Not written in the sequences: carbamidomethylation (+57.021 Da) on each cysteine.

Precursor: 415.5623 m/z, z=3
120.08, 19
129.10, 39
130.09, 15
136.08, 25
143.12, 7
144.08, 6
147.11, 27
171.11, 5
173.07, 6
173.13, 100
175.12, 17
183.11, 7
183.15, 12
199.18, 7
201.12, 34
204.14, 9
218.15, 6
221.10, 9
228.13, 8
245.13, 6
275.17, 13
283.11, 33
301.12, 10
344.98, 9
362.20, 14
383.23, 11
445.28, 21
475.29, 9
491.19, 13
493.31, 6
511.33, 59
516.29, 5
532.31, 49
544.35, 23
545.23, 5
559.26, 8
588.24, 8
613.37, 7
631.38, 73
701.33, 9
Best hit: SKCDPLVGLGAK 0.99
Mods: only the fixed ones | Formula: C53H93N15O17S | Theoretical neutral mass: 1243.6595 Da | Error: +4.5 ppm | Matched intensity: 29% | Cleavages seen: 7 of 11 | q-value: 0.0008
Fragment matches: 129.10 is y1-H2O; 130.09 is y1-NH3; 147.11 is y1; 201.12 is y2-NH3; 218.15 is y2; 228.13 is GLG internal; 275.17 is y3; 445.28 is y5; 491.19 is b4; 544.35 is y6; 588.24 is b5; 701.33 is b6

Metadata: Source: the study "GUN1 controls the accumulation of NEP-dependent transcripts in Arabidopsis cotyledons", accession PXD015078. Sample origin: Arabidopsis thaliana. Recorded for this sample: strain: Col-0; genotype: wild type; material: seedlings (cotyledons); treatment: none (no lincomycin); time: 6 days after sowing; extract: soluble protein fraction. Proteolytic enzyme: trypsin. Measured on Q Exactive.